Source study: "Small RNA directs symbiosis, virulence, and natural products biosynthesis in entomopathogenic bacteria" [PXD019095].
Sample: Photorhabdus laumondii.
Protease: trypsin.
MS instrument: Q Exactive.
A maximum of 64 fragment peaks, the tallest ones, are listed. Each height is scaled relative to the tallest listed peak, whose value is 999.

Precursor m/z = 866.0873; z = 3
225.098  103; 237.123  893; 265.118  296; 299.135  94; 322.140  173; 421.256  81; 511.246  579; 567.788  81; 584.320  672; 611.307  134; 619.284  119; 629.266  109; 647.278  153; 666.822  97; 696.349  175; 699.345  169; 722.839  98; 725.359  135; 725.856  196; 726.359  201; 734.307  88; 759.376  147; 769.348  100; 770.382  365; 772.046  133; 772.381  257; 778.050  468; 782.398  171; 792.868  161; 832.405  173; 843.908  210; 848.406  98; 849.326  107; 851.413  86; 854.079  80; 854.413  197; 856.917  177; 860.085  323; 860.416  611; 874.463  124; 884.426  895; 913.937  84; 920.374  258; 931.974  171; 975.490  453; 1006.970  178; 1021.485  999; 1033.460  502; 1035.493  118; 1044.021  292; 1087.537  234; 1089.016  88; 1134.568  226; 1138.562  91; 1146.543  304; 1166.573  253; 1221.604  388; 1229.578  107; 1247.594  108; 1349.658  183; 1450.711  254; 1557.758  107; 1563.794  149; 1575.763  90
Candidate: TYGTSHSDAILTQSLHNADYFVR (confidence 99%)
Molecular formula: C114H170N32O38
Calculated mass: 2595.2354 Da
Error: +1.8 ppm
Explained intensity: 86%
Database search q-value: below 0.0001
Protein match: Gamma-glutamyl phosphate reductase (proA, Q7N7B1)
Protein positions: 335-357
Protein's organism: Photorhabdus laumondii
Interpreted peaks:
225.098  103 = SH internal; 237.123  893 = a2; 265.118  296 = b2; 299.135  94 = ?; 322.140  173 = b3; 421.256  81 = y3; 511.246  579 = y8(2+); 567.788  81 = y9(2+); 584.320  672 = y4; 611.307  134 = y10(2+); 619.284  119 = a6; 629.266  109 = b6-H2O; 647.278  153 = b6; 666.822  97 = y11-NH3(2+); 696.349  175 = ?; 699.345  169 = y5; 722.839  98 = b14-H2O(2+); 725.359  135 = ?; 725.856  196 = y12(2+); 726.359  201 = y12(2+)+i; 734.307  88 = b7; 759.376  147 = ?; 769.348  100 = ?; 770.382  365 = y6; 772.046  133 = ?; 772.381  257 = ?; 778.050  468 = y21(3+); 782.398  171 = y13(2+); 792.868  161 = ?; 832.405  173 = y22(3+); 843.908  210 = ?; 848.406  98 = b16-NH3(2+); 849.326  107 = ?; 851.413  86 = ?; 854.079  80 = ?; 854.413  197 = ?; 856.917  177 = b16(2+); 860.085  323 = parent-H2O(3+); 860.416  611 = parent-NH3(3+); 874.463  124 = y15(2+); 884.426  895 = y7; 913.937  84 = b17(2+); 920.374  258 = b9; 931.974  171 = y16(2+); 975.490  453 = y17(2+); 1006.970  178 = b19(2+); 1021.485  999 = y8; 1033.460  502 = b10; 1035.493  118 = ?; 1044.021  292 = y18(2+); 1087.537  234 = y19(2+); 1089.016  88 = ?; 1134.568  226 = y9; 1138.562  91 = ?; 1146.543  304 = b11; 1166.573  253 = y21(2+); 1221.604  388 = y10; 1229.578  107 = b12-H2O; 1247.594  108 = b12; 1349.658  183 = y11; 1450.711  254 = y12; 1557.758  107 = b15-H2O; 1563.794  149 = y13; 1575.763  90 = b15